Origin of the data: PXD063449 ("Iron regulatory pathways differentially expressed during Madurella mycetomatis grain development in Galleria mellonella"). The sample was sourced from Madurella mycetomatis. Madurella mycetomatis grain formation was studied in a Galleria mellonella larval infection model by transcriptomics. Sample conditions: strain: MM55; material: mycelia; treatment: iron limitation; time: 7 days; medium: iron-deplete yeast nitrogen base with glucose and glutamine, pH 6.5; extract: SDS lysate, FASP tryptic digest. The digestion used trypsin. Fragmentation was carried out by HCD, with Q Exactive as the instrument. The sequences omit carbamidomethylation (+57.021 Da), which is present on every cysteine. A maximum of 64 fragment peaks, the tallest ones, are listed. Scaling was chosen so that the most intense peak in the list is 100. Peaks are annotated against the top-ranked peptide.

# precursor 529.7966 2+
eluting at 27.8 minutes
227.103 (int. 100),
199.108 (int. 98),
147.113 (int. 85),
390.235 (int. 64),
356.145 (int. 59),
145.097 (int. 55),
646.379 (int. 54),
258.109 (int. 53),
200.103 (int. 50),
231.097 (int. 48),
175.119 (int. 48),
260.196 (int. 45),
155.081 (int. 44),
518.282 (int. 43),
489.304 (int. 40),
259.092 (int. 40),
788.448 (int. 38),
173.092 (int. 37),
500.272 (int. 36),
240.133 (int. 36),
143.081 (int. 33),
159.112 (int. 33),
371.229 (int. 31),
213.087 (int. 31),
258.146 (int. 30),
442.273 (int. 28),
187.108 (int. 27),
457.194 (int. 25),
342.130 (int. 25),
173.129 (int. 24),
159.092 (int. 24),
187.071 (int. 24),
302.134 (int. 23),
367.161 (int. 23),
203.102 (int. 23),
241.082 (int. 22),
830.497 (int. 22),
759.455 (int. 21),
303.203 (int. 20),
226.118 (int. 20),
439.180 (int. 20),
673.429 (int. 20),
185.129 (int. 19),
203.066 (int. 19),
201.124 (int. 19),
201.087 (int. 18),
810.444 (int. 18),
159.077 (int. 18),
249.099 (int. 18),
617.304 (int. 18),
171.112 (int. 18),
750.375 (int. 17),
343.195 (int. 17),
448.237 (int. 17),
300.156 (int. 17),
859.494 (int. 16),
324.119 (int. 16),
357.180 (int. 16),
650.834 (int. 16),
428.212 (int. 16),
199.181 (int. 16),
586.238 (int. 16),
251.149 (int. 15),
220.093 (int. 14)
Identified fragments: {"147.113": "y1", "303.203": "y3", "390.235": "y4", "489.304": "y5", "673.429": "y7", "788.448": "y8", "859.494": "y9", "200.103": "b3"}
Leading candidate: GAAADAIVSGVK, confident, 99%
Molecular formula: C45H79N13O16
Explained intensity: 17%
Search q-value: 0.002
Order not fixed by the main ion series: G1-A3, A6-I7, G10-V11